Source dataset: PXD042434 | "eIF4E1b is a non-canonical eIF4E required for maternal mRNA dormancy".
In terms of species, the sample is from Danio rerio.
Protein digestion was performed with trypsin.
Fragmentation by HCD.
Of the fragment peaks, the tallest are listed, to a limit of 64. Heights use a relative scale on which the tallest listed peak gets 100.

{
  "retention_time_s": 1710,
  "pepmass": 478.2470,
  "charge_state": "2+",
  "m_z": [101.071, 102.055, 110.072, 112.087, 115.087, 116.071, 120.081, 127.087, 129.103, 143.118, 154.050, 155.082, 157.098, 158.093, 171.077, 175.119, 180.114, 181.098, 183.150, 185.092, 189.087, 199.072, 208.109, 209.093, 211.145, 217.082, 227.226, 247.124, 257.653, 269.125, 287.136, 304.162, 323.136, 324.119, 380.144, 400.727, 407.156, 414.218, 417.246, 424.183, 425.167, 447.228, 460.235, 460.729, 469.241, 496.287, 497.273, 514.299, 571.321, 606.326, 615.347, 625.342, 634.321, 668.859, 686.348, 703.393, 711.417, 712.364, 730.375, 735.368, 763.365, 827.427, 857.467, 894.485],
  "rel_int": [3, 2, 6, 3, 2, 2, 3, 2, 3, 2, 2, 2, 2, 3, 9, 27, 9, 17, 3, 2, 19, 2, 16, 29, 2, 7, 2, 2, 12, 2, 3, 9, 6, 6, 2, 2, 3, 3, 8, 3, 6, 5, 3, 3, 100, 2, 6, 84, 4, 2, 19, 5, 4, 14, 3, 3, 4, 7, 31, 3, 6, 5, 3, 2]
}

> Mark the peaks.
175.119 y1 +R, 304.162 y2 +E, 417.246 y3 +L, 514.299 y4 +P, 257.653 y4^2, 615.347 y5 +T, 730.375 y6 +D, 827.427 y7 +P, 414.218 y7^2, 158.093 y1-17, 287.136 y2-17, 496.287 y4-18, 497.273 y4-17, 712.364 y6-18, 208.109 b2-18, 209.093 b2-17, 323.136 b3-18, 324.119 b3-17, 424.183 b4-18, 425.167 b4-17, 634.321 b6-18, 763.365 b7-18, 101.071 a1, 469.241 p-18^2, 183.150 int(PL-28), 189.087 int(DT-28), 199.072 int(DT-18), 211.145 int(PL), 217.082 int(DT), 102.055 imm E, 112.087 imm R-17

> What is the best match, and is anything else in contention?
{"QPDTPLER": "99%"}

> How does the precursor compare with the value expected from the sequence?
A theoretical m/z of 478.2458 puts the error at +2.5 ppm.

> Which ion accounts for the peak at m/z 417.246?
It is y3 at m/z 417.246: the last 3 residues (LER), charge 1+.

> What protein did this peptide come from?
Eukaryotic translation initiation factor 4 gamma 3 isoform X1 (eif4g3b, A0AC58IL91), residues 428 to 435.

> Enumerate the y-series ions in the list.
y1, y2, y3, y4, y5, y6 and y7.